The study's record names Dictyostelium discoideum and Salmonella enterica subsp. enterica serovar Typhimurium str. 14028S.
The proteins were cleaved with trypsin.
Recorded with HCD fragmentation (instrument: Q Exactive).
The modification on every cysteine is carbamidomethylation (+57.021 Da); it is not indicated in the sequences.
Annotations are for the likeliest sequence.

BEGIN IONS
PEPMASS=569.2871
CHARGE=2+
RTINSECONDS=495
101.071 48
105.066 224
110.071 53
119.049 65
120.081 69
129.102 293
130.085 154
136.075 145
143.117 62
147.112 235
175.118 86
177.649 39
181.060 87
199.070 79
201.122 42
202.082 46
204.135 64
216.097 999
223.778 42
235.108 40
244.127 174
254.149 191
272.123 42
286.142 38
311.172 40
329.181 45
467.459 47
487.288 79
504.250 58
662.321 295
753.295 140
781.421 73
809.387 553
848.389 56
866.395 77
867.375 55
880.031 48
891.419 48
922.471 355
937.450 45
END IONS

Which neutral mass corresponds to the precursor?
1136.560 Da, from (m/z − 1.00728) × 2.

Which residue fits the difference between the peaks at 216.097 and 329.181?
It works out to 113.084, which fits leucine or isoleucine (L/I) (residue mass 113.084).

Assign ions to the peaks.
175.12 → y1
504.25 → y4
662.32 → y6
809.39 → y7
922.47 → y8
216.10 → b2
329.18 → b3
199.07 → b2-NH3
311.17 → b3-H2O
235.11 → internal-FS
101.07 → imm Q
120.08 → imm F

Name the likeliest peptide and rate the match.
SQIFSANTNR
Assignment confidence: secure

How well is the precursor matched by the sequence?
Theory gives m/z 569.2860; the error is then +1.9 ppm.

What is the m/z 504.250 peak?
m/z 504.250 = y4; the last 4 residues (NTNR), charge 1+.

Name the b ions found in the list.
b2 and b3.

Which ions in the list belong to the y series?
y1, y4, y6, y7 and y8.